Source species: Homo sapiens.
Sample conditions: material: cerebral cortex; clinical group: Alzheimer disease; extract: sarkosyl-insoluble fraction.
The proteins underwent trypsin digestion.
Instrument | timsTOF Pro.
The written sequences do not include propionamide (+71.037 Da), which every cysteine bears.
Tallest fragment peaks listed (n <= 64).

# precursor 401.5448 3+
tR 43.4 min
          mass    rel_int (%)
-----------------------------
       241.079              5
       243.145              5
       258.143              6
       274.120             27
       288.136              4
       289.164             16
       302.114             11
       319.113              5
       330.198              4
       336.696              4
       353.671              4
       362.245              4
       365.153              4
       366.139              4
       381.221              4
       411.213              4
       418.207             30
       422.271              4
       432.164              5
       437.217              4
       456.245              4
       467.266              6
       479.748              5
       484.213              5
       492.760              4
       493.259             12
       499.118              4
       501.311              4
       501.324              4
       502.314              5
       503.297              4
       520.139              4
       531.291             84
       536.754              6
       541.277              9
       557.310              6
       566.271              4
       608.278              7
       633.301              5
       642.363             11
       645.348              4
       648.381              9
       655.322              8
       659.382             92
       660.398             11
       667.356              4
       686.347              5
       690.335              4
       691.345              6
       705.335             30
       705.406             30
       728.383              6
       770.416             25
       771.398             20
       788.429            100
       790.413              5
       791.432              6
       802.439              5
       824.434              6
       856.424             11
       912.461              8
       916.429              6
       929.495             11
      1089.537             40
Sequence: IDWEKLENR, probability 99%
Modified residues: none; Monoisotopic mass: 1201.6091 Da; Precursor mass error: +2.9 ppm; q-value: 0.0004; Protein match: Protein kinase C alpha type (PRKCA, P17252); Protein positions: 600-608; Measured neutral mass: 1201.613 Da; Residues the ladder does not order: D2-W3, N8-R9
Peak labels: y6 = 788.429; y5 = 659.382; y4 = 531.291; y8 = 1089.537; y3 = 418.207; internal DW-CO = 274.120; y6-H2O = 770.416; y6-NH3 = 771.398; y2 = 289.164; y5-NH3 = 642.363; internal DW = 302.114; y8-NH3²⁺ = 536.754; internal WEKL = 557.310; y5²⁺ = 330.198